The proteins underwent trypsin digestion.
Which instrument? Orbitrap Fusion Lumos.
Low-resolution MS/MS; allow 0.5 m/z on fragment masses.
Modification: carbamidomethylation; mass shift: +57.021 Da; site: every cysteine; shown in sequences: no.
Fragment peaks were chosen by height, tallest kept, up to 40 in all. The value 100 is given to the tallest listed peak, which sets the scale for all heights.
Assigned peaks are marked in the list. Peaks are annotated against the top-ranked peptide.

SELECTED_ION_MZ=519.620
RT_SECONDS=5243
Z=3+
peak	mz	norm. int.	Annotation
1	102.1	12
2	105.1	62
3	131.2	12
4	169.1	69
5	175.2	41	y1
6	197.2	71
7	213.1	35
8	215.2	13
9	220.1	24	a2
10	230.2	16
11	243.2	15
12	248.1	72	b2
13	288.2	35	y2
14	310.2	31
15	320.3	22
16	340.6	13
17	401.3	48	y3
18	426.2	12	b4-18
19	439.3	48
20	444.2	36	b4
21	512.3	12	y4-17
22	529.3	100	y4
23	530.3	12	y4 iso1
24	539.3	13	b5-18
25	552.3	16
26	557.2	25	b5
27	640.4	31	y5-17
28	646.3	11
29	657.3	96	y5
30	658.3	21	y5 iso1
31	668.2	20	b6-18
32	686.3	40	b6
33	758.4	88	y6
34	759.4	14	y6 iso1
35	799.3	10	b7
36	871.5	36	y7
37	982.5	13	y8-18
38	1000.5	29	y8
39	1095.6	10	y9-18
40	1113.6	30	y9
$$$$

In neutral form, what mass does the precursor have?
1555.838 Da, from (m/z − 1.00728) × 3.

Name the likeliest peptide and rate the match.
1. SCPVIELTQQLIR: 0.99

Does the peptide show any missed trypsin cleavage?
No, none.